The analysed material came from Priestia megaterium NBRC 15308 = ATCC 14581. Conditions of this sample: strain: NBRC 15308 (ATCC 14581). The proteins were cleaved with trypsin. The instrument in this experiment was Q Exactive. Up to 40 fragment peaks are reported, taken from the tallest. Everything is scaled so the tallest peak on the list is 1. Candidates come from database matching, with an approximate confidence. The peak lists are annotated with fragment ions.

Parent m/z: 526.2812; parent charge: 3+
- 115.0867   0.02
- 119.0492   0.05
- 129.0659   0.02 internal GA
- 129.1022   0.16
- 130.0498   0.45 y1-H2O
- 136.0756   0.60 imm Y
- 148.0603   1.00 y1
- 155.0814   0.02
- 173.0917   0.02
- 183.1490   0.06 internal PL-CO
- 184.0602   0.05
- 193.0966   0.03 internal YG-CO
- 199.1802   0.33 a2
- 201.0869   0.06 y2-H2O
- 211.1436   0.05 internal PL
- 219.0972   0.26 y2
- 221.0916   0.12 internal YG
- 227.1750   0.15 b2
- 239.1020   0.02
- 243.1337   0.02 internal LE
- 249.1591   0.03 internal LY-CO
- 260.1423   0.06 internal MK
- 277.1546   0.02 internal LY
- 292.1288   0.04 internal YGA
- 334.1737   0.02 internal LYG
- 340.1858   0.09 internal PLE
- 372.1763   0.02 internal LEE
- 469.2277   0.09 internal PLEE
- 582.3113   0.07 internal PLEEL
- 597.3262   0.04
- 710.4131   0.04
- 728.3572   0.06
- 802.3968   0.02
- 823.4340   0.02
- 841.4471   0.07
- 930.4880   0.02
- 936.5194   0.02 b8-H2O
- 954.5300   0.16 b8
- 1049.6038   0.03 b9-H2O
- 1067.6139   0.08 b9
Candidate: IIMKPLEELYGAAE - 90%
PTMs: none
Molecular formula: C72H117N15O22S
Precursor mass error: -0.0 ppm
Cleavages seen: 5 of 13
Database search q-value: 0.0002
Taxon: Priestia megaterium
Neutral mass: 1575.822 Da